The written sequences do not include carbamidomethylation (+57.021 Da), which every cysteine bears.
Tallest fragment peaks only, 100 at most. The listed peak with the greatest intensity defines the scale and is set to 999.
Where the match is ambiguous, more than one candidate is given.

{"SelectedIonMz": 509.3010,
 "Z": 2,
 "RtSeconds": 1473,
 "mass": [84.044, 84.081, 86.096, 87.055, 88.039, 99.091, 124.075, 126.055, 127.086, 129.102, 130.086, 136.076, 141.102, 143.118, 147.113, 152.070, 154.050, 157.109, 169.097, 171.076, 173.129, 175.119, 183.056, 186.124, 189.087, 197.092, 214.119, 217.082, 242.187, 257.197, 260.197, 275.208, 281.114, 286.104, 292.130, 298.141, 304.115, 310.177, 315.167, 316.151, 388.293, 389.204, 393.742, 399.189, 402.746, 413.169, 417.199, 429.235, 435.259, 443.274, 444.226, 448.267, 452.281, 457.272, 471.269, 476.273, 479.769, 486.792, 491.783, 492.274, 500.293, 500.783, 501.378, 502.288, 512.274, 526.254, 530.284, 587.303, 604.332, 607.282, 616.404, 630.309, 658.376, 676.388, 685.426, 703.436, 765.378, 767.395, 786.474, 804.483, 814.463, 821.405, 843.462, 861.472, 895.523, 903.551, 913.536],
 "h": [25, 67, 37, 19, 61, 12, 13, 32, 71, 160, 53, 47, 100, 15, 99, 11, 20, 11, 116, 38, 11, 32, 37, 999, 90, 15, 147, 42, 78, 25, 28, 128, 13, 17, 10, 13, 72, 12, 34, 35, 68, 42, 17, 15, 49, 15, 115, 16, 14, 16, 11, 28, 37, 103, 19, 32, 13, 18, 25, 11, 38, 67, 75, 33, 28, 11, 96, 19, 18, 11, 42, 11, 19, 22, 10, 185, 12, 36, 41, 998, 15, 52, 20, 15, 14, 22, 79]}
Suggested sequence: NVTSDILKK - 0.99
Elemental formula: C44H80N12O15
Calculated mass: 1016.5866 Da
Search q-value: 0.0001
Protein: Small ribosomal subunit protein cS22 (KIW84_055717, A0A9D4WWD3)
Residues: 172-180
Protein's organism: Pisum sativum
Measured neutral mass: 1016.587 Da
Ion assignments: immonium K-NH3 (84.081), immonium L/I (86.096), a_1 (87.055), immonium D (88.039), y_1-H2O (129.102), y_1-NH3 (130.086), y_1 (147.113), int(TS-H2O) (171.076), a_2 (186.124), int(TS) (189.087), b_2-NH3 (197.092), b_2 (214.119), int(LK) (242.187), y_2-H2O (257.197), y_2 (275.208), int(TSD-H2O) (286.104), b_3-NH3 (298.141), int(TSD) (304.115), b_3 (315.167), int(SDI) (316.151), y_3 (388.293), y_7-H2O++ (393.742), y_7++ (402.746), int(TSDI) (417.199), int(SDIL) (429.235), y_8-H2O++ (443.274), y_8++ (452.281), precursor-H2O++ (500.293), precursor-NH3++ (500.783), y_4 (501.378), y_5 (616.404), b_6 (630.309), y_6-H2O (685.426), y_6 (703.436), y_7-H2O (786.474), y_7 (804.483), y_8 (903.551)

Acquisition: This one is from Lathyrus oleraceus. The proteins had been digested by trypsin. Acquired on Orbitrap Eclipse.